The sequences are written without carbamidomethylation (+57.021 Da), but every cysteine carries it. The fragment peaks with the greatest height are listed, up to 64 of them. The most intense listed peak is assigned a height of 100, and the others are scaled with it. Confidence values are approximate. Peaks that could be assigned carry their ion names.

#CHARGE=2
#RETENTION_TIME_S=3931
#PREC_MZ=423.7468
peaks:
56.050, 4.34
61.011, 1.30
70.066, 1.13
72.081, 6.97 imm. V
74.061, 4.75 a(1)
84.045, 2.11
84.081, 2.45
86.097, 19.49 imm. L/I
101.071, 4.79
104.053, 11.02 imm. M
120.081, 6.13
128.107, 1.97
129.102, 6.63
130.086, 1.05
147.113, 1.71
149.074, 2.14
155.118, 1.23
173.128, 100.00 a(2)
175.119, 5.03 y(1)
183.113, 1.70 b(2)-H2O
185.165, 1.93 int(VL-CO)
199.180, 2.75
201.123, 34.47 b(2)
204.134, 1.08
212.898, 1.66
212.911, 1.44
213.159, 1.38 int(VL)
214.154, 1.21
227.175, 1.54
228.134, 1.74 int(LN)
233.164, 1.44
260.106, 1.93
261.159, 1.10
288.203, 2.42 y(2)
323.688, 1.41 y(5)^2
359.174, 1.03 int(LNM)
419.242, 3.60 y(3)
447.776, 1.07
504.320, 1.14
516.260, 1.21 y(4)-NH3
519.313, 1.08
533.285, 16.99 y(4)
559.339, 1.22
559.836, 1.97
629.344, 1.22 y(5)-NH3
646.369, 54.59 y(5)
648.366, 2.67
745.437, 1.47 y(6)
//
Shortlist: {"TVLNMLR": "99%"}
Modified residues: none | Chemical formula: C36H67N11O10S | Calculated mass: 845.4793 Da | Bond coverage: 6 of 6 | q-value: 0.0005 | Source protein: 4-nitrophenylphosphatase (CNAG_03957, J9VGF3) | Position in protein: 42-48 | Organism: Cryptococcus neoformans | Neutral mass: 845.479 Da | Residues the ladder does not order: none

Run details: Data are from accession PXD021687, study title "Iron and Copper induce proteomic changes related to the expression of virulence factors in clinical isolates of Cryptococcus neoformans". The biological material was derived from Cryptococcus neoformans VNI. Cells were broken by bead beating in lysis buffer and the cytoplasmic extract was cleaned on a concentrator gel. Proteins were reduced, alkylated and digested in-gel with trypsin. Label-free nanoLC-MS/MS was run on an EASY-nLC1000 with a Q Exactive HF. The sample: strain: clinical isolate 2807 (VNI); material: cytoplasmic protein extract of yeast cells; medium: minimal medium. The peptides come from proteins digested with trypsin. Spectra from Q Exactive HF.